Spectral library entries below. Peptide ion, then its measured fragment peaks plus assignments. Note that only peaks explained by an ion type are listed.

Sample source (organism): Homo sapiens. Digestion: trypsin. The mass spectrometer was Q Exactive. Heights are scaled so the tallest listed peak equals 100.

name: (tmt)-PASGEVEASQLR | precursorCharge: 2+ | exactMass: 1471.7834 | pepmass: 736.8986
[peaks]
112.087[6] [imm(R-NH3)]
157.108[3] [y1-H2O]
158.092[20] [y1-NH3]
159.076[4] [AS internal]
175.119[52] [y1]
183.076[4] [EA-H2O internal]
187.071[4] [GE internal]
198.086[4] [SQ-H2O internal]
201.087[3] [EA internal]
216.098[11] [SQ internal]
229.118[10] [EV internal]
230.170[100] [tag ion]
269.124[7] [ASQ-H2O internal]
271.176[17] [y2-NH3]
274.103[7] [SGE internal]
287.135[4] [ASQ internal]
288.202[11] [y2]
327.222[3] [b1]
345.142[3] [ASGE internal]
370.265[17] [a2]
373.172[4] [SGEV internal]
398.259[20] [b2]
399.234[5] [y3-NH3]
415.182[3] [GEVE internal]
416.261[5] [y3]
457.296[5] [a3]
467.283[3] [b3-H2O]
485.291[12] [b3]
486.267[4] [y4-NH3]
503.293[9] [y4]
542.313[12] [b4]
556.320[3] [y5-H2O]
574.331[43] [y5]
643.361[18] [a5]
671.355[76] [b5]
703.373[8] [y6]
727.896[4] [precursor-H2O++]
742.426[9] [a6]
752.417[3] [b6-H2O]
770.423[38] [b6]
802.441[21] [y7]
871.471[8] [a7]
899.467[38] [b7]
931.484[5] [y8]
942.511[3] [a8]
970.502[15] [b8]
988.501[10] [y9]
1029.541[4] [a9]
1039.524[10] [b9-H2O]
1057.533[13] [b9]
1075.537[21] [y10]
1146.569[12] [y11]
1157.598[4] [a10]
1167.589[3] [b10-H2O]
1185.595[6] [b10]
$$$$
Confidence: very strong, 99%